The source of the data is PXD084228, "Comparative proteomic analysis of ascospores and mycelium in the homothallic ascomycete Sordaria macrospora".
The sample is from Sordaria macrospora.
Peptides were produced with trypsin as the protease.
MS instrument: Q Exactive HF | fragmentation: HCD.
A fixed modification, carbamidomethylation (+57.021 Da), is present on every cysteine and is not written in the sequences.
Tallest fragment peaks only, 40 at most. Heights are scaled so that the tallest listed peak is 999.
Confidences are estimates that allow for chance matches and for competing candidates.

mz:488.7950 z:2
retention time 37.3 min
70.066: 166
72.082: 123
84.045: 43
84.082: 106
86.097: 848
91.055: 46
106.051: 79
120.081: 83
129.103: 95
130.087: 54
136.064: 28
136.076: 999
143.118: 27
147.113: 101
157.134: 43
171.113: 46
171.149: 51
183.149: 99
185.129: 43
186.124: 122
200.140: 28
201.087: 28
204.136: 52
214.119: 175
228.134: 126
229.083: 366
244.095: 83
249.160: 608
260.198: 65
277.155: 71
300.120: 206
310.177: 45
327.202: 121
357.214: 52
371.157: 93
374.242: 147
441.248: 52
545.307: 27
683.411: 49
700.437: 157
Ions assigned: 136.076 is immonium Y, 86.097 is immonium L/I, 249.160 is a2+, 214.119 is NV internal, 700.437 is y6+, 374.242 is y3+, 228.134 is IN internal, 72.082 is immonium V, 186.124 is NV-CO internal, 327.202 is INV internal, 84.082 is immonium K-NH3, 147.113 is y1+, 129.103 is y1-H2O+, 277.155 is b2+, 260.198 is y2+, 130.087 is y1-NH3+, 441.248 is NVIN internal, 357.214 is y3-NH3+, 683.411 is y6-NH3+, 200.140 is IN-CO internal
First choice: YINVINLK
Posterior probability: 99%
Chemical formula: C46H77N11O12
Mass error: +0.1 ppm
Share of listed intensity explained: 71%
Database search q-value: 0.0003
Protein's organism: Sordaria macrospora
Neutral mass: 975.575 Da